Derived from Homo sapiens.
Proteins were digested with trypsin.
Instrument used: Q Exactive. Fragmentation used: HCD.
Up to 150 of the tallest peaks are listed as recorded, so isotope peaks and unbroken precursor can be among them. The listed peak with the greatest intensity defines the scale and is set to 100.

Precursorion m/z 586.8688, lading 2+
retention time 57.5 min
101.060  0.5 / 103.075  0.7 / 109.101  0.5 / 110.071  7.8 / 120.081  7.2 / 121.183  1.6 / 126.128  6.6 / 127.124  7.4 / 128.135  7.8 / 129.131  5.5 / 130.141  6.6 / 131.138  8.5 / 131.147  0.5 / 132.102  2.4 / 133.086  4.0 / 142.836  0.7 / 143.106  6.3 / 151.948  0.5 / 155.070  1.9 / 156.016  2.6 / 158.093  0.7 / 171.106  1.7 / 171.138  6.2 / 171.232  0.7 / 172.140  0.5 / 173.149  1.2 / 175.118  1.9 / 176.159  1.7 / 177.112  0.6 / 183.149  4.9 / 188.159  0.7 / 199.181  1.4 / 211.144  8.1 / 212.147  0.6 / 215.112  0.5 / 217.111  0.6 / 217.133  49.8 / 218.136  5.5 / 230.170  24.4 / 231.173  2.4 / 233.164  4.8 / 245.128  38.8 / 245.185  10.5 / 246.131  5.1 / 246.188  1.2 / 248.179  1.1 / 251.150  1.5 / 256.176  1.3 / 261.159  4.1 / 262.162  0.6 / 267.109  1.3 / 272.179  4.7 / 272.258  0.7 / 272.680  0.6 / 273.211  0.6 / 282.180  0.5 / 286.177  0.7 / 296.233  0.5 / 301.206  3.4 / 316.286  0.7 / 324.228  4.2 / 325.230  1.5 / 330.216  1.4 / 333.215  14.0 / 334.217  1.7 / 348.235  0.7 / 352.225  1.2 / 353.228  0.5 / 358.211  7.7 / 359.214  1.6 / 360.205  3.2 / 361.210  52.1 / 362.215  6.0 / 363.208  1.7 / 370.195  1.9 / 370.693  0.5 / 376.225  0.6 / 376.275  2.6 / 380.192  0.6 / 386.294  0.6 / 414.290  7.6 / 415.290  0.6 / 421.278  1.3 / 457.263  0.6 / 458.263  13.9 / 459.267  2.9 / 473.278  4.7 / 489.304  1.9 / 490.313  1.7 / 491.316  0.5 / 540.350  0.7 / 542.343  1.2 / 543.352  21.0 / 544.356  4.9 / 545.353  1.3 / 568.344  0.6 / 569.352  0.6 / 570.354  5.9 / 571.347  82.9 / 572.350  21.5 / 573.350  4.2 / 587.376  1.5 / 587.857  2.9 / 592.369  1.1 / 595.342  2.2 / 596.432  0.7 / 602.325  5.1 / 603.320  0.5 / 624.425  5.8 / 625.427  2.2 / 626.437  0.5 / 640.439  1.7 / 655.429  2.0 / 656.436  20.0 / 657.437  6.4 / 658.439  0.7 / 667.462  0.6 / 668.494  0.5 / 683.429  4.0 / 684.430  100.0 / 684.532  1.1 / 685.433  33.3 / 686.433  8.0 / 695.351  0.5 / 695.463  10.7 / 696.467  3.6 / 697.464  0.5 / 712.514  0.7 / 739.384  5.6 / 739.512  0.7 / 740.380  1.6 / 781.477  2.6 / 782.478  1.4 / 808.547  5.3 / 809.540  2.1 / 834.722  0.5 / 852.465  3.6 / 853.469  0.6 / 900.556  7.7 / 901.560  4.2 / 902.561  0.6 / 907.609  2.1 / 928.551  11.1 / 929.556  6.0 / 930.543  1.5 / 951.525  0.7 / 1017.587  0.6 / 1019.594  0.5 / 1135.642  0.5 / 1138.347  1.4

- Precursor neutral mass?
  M = (m/z − 1.00728) × 2 = 1171.723 Da.

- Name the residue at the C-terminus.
  It is leucine or isoleucine (L/I).

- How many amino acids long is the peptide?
  Length: 8 residues.

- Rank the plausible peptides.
  [TMT6plex]-MPIIPFLL
Assignment confidence: 99%

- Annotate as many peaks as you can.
    684.430 b4
  571.347 b3
  361.210 b1
  217.133 int PF-CO
  245.128 int PF
  685.433 b4 isotope
  230.170 whole tag
  572.350 b3 isotope
  543.352 a3
  656.436 a4
  333.215 a1
  458.263 b2
  928.551 b6
  245.185 y2
  131.138 tag reporter
  211.144 int PI
  686.433 b4 2nd isotope
  128.135 tag reporter
  900.556 a6
  358.211 int IPF
  127.124 tag reporter
  120.081 F immonium
  130.141 tag reporter
  126.128 tag reporter
  657.437 a4 isotope
  362.215 b1 isotope
  929.556 b6 isotope
  218.136 int PF-CO isotope
  129.131 tag reporter
  246.131 int PF isotope
  544.356 a3 isotope
  183.149 int PI-CO
  233.164 int FL-CO
  573.350 b3 2nd isotope
  324.228 int PII
  901.560 a6 isotope
  261.159 int FL
  459.267 b2 isotope
  781.477 b5
  132.102 y1
  231.173 whole tag isotope
  489.304 y4
  334.217 a1 isotope
  359.214 int IPF isotope
  325.230 int PII isotope
  782.478 b5 isotope
  421.278 int PIIP
  246.188 y2 isotope
  658.439 a4 2nd isotope
  212.147 int PI isotope
  262.162 int FL isotope
  902.561 a6 2nd isotope
  131.147 tag reporter

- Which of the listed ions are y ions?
  y1, y2 and y4.

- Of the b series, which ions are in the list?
  b1, b2, b3, b4, b5 and b6.